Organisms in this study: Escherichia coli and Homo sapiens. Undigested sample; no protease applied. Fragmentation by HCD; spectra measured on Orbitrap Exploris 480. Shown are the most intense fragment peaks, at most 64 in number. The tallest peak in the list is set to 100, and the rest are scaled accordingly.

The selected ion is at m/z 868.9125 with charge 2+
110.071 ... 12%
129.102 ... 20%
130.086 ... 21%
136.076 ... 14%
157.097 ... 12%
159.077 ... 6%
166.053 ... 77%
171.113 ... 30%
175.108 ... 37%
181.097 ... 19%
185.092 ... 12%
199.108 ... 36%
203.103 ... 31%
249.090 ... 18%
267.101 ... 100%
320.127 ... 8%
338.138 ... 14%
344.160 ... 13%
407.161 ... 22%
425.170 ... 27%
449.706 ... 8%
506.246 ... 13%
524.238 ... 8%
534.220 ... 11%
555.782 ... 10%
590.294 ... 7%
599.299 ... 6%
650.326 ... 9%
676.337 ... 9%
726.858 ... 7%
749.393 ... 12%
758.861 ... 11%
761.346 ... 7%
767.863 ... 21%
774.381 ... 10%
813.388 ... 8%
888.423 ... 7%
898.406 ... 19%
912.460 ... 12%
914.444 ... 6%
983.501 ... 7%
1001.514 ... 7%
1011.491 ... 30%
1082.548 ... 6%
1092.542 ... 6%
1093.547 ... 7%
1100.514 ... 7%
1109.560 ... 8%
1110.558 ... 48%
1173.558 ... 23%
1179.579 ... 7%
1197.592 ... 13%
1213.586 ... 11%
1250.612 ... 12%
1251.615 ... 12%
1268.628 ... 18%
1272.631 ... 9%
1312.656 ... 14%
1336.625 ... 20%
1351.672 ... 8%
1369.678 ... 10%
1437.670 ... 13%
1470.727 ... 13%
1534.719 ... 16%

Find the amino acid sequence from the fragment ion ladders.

Precursor (2+) at m/z 868.9125: neutral mass 1735.810 Da.

Starting from water plus a proton (19.018), the y series reads from the C-terminus:
y1 166.053: +147.035 = M(+15.99)
y2 267.101: +101.048 = T
y3 338.138: +71.037 = A
y4 425.170: +87.032 = S
y5 524.238: +99.068 = V
y7 774.381: +250.143 = possibly H + L/I
y8 888.423: +114.042 = N
y9 1001.514: +113.091 = L/I
y11 1173.558: +172.044 = possibly D + G
y12 1336.625: +163.067 = Y
y13 1437.670: +101.045 = T
y14 1534.719: +97.049 = P
The last y ion falls 202.10 short of MH+, which corresponds to a mass that would fit T + T

b ions, from the N-terminus, starting at a proton (1.007):
b2 203.103: +202.096 = possibly A + M, or C + V, or T + T
b? 1213.586: +1010.483 = an unread stretch
b? 1312.656: +99.070 = V
b? 1470.727: +158.071 = possibly A + S, or G + T
Mass difference, last b ion to MH+ minus H2O: 248.08 = possibly M(+15.99) + T

So far the sequence reads {202.096}PTY{172.044}LN{250.143}VSATM[+15.9949], with masses in place of the unread parts. Each L may be isoleucine.

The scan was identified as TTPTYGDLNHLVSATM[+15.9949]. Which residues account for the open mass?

The gap of 202.096 is TT, calculated 202.095.
The gap of 172.044 is GD, calculated 172.048.
The gap of 250.143 is HL, calculated 250.143.
The peptide's calculated mass is 1735.809 Da.

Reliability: 0.99
Annotation: imm. H = 110.071 | imm. Y = 136.076 | int SA = 159.077 | y1 = 166.053 | int TP-CO = 171.113 | a2 = 175.108 | int TP-H2O = 181.097 | b2-H2O = 185.092 | int TP = 199.108 | b2 = 203.103 | y2-H2O = 249.090 | y2 = 267.101 | y3-H2O = 320.127 | y3 = 338.138 | y4-H2O = 407.161 | y4 = 425.170 | y5 = 524.238 | int PTYGD = 534.220 | b14-H2O²⁺ = 726.858 | y14-H2O²⁺ = 758.861 | y14²⁺ = 767.863 | y7 = 774.381 | y8 = 888.423 | y9-H2O = 983.501 | y9 = 1001.514 | y11-CH4SO = 1109.560 | y11 = 1173.558 | b11 = 1213.586 | y12-CH4SO = 1272.631 | b12 = 1312.656 | y12 = 1336.625 | y13 = 1437.670 | b14 = 1470.727 | y14 = 1534.719